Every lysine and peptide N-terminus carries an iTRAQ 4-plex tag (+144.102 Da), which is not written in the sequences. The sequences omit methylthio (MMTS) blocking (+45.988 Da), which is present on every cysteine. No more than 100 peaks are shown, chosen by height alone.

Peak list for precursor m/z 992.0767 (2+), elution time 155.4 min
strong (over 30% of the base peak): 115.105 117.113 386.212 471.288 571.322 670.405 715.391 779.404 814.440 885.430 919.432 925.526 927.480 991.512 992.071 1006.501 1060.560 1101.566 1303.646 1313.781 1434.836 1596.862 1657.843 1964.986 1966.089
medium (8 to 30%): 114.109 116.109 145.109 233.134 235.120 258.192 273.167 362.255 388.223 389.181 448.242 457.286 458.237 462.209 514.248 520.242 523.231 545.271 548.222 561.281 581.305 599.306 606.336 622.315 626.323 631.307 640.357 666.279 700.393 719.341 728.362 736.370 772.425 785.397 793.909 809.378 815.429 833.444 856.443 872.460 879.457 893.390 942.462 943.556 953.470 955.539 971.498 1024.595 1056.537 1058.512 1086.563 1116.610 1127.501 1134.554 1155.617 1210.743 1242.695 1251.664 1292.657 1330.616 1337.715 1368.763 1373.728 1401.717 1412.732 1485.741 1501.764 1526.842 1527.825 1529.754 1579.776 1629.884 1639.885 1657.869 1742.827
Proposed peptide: QLANVIEQAVVLSTTPR
Probability correct: 90%
Also possible: -
Modified residues: only the fixed ones
Chemical formula: C84[13C]3H151N24[15N]O27
Calculated monoisotopic mass: 1982.1282 Da
Error: +5.4 ppm
Matched intensity: 14%
Bonds covered: 5 of 16
Peak identities: 943.556 is y9 | 1526.842 is y14 | 273.167 is b1 | 457.286 is b3 | 571.322 is b4 | 670.405 is b5 | 925.526 is y9-H2O | 992.071 is precursor++ | 145.109 is cleaved tag | 114.109 is reporter ion | 115.105 is reporter ion | 116.109 is reporter ion | 117.113 is reporter ion

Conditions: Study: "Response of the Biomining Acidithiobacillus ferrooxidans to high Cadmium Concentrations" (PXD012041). The sample material stems from Acidithiobacillus ferrooxidans ATCC 53993. The sample: strain: ATCC 53993; material: cells; itraq mix: control (114), adapted to 100 mM CdSO4 (115), 60 min shock in 75 mM CdSO4 (116). The sample was digested using trypsin. Measurements were performed with TripleTOF 5600 as the instrument.